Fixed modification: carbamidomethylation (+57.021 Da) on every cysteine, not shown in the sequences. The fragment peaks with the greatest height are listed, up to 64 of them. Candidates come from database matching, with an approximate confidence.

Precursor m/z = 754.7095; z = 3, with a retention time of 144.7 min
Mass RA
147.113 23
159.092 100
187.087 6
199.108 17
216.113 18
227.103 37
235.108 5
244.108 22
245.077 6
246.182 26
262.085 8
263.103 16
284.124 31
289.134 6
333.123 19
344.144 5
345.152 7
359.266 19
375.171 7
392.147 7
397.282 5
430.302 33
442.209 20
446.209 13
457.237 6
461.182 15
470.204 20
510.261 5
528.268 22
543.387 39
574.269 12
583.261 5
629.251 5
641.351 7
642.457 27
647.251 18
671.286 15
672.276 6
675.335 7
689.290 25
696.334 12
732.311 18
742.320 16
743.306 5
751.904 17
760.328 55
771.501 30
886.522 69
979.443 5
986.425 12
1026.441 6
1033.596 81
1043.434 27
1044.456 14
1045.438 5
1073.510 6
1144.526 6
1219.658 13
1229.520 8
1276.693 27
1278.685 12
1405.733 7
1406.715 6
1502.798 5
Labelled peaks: 147.113 y1 +K | 246.182 y2 +V | 359.266 y3 +L | 430.302 y4 +A | 543.387 y5 +L | 642.457 y6 +V | 771.501 y7 +E | 886.522 y8 +D | 1033.596 y9 +F | 1219.658 y10 +W | 1276.693 y11 +G | 1405.733 y12 +E | 1502.798 y13 +P | 751.904 y13(2+) | 375.171 b4 | 446.209 b5 +A | 574.269 b6 +Q | 689.290 b7 +D | 760.328 b8 +A | 986.425 b10 +PE | 1043.434 b11 +G | 1229.520 b12 +W | 671.286 b7-H2O | 672.276 b7-NH3 | 696.334 b8-CH4SO | 742.320 b8-H2O | 743.306 b8-NH3 | 979.443 b11-CH4SO | 199.108 internal-PE-CO | 216.113 internal-GW-CO | 227.103 internal-PE | 235.108 internal-FD-CO | 244.108 internal-GW | 245.077 internal-DE | 262.085 internal-GGM[Oxidation] | 263.103 internal-FD | 284.124 internal-DAP | 333.123 internal-GGM[Oxidation]A | 344.144 internal-DEV | 392.147 internal-FDE | 397.282 internal-VLAL | 470.204 internal-PEGW | 159.092 imm W
Top candidate: IGGM[Oxidation]AQDAPEGWFDEVLALVK, probability 0.99
PTMs: oxidation on M4; Formula: C102H156N24O32S; Theoretical neutral mass: 2261.1038 Da; Mass error: +1.3 ppm; Residues whose order the peaks leave open: I1-M4

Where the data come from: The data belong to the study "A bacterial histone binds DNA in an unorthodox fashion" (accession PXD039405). Protease used: trypsin. Ion dissociation was performed by HCD.